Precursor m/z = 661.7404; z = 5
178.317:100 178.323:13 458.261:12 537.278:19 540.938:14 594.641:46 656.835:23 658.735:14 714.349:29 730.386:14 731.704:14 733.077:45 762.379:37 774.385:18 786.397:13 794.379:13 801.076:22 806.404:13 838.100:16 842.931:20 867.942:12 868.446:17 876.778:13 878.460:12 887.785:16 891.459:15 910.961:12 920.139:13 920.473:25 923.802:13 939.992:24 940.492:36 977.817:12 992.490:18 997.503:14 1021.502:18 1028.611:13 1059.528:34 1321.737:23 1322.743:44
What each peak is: y15(2+) = 842.931; y16(2+) +P = 891.459; y16(3+) = 594.641; z14(2+) = 786.397; z17(2+) +LPP = 939.992; z18(2+) +D = 997.503; z22(3+) = 838.100; z25(3+) +AAD = 923.802; b14(2+) = 762.379; b15(3+) +P = 540.938; b22(3+) = 806.404; c5 = 537.278; c8 +AAD = 794.379; c12(2+) = 656.835; c13(2+) +D = 714.349; c16(2+) +LPP = 867.942; c21(3+) = 774.385; c25(3+) = 920.139; c27(3+) +C(cam)G = 992.490; c28(3+) +S = 1021.502; c16(2+) 13C = 868.446; c25(3+) 13C = 920.473; z17(2+) 13C = 940.492
Sequences that fit:
#1 IHPGDAADKNLYDLPPEEAKEIPQVC(cam)GSLK (probable)
Elemental formula: C145H230N38O48S
Monoisotopic mass: 3303.6445 Da
Explained intensity: 53%
Bond coverage: 12 of 29
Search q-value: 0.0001
Measured neutral mass: 3303.666 Da
Stretches of unproven order: I1-D5, A6-D8, K9-Y12, E17-E21, P23-V25, C26-G27, L29-K30

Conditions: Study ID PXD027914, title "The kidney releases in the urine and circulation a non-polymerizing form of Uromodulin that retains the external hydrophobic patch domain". Experimental condition: organism: Homo sapiens; method: Orbitrap Fusion Lumos, trypsin digest, EThcD. The proteins were cleaved with trypsin. These are EThcD spectra.